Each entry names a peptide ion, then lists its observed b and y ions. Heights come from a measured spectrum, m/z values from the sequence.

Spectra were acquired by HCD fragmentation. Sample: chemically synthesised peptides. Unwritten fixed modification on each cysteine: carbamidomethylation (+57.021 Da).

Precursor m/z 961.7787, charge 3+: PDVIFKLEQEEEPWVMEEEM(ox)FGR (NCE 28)
175.119 ... 23% [y1]
213.087 ... 31% [b2]
312.155 ... 44% [b3]
379.209 ... 18% [y3]
425.239 ... 29% [b4]
572.308 ... 11% [b5]
600.319 ... 9% [b10^2]
655.287 ... 11% [y5]
713.810 ... 56% [y11^2]
729.362 ... 10% [b12^2]
777.888 ... 31% [b13^2]
784.329 ... 21% [y6]
870.928 ... 29% [b14^2]
913.372 ... 49% [y7]
920.462 ... 12% [b15^2]
942.529 ... 14% [b8]
1044.412 ... 100% [y8]
1070.588 ... 10% [b9]
1143.481 ... 54% [y9]
1199.631 ... 12% [b10]
1328.673 ... 19% [b11]
1426.613 ... 31% [y11]
1457.716 ... 56% [b12]

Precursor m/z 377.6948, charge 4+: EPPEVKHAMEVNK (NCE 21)
147.113 ... 3% [y1]
227.103 ... 3% [b2]
261.156 ... 2% [y2]
346.176 ... 1% [y6^2]
352.527 ... 5% [y9^3]
360.224 ... 2% [y3]
395.541 ... 7% [y10^3]
414.705 ... 2% [y7^2]
427.892 ... 100% [y11^3]
478.753 ... 2% [y8^2]
489.267 ... 4% [y4]
528.287 ... 4% [y9^2]
592.808 ... 3% [y10^2]
620.307 ... 2% [y5]
691.344 ... 2% [y6]

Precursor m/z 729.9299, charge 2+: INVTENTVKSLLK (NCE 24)
147.113 ... 31% [y1]
228.134 ... 94% [b2]
260.197 ... 20% [y2]
327.203 ... 32% [b3]
373.281 ... 5% [y3]
428.250 ... 14% [b4]
460.313 ... 18% [y4]
557.293 ... 7% [b5]
566.832 ... 35% [y10^2]
588.408 ... 14% [y5]
616.366 ... 92% [y11^2]
671.336 ... 6% [b6]
673.388 ... 75% [y12^2]
687.476 ... 10% [y6]
772.384 ... 5% [b7]
788.524 ... 10% [y7]
871.452 ... 6% [b8]
902.567 ... 38% [y8]
1031.609 ... 33% [y9]
1086.579 ... 8% [b10]
1132.657 ... 100% [y10]
1199.663 ... 17% [b11]
1231.726 ... 33% [y11]
1312.747 ... 24% [b12]
1345.769 ... 4% [y12]